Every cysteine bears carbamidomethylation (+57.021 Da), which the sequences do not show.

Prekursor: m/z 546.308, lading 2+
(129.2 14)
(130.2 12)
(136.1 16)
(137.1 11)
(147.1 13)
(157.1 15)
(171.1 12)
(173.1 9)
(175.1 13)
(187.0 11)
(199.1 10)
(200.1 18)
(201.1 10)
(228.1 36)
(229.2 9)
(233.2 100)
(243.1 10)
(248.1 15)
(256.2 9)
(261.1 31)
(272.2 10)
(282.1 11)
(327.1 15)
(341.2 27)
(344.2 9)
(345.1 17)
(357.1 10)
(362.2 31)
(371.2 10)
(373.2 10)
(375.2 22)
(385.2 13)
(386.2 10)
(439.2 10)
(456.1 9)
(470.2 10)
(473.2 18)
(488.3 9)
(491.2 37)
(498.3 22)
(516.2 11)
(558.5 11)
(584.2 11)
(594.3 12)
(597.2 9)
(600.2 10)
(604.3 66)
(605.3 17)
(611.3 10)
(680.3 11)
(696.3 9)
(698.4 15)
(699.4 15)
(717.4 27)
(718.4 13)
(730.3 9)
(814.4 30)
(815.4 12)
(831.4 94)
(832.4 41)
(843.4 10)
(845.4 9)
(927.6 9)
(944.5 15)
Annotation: 147.1 -> y_1 +K, 248.1 -> y_2 +T, 362.2 -> y_3 +N, 491.2 -> y_4 +E, 604.3 -> y_5 +L, 717.4 -> y_6 +L, 831.4 -> y_7 +N, 944.5 -> y_8 +L, 261.1 -> b_2 +FL, 375.2 -> b_3 +N, 488.3 -> b_4 +L, 344.2 -> y_3-H2O, 814.4 -> y_7-NH3, 243.1 -> b_2-H2O, 357.1 -> b_3-H2O, 470.2 -> b_4-H2O, 233.2 -> a_2, 473.2 -> y_4-H2O or y_8(2+), 927.6 -> b_8-H2O or y_8-NH3, 605.3 -> y_5+i, 718.4 -> y_6+i, 815.4 -> y_7-NH3+i, 832.4 -> y_7+i
Shortlist: {"FLNLLENTK": "99%"}
Modified residues: none; Chemical formula: C50H82N12O15; Explained intensity: 55%; Backbone bonds with an ion: 8 of 8; Protein: Uncharacterized protein (Tery_0702, Q118D8); Position in protein: 439-447; Organism: Trichodesmium erythraeum; Observed mass: 1090.601 Da

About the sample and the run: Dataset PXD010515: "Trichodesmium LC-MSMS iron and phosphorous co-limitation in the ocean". Sample species: Trichodesmium erythraeum IMS101. The sample: strain: IMS101. Proteolysis: trypsin. The measurements were made on Orbitrap Fusion. MS2 resolution: low (0.5 m/z tolerance).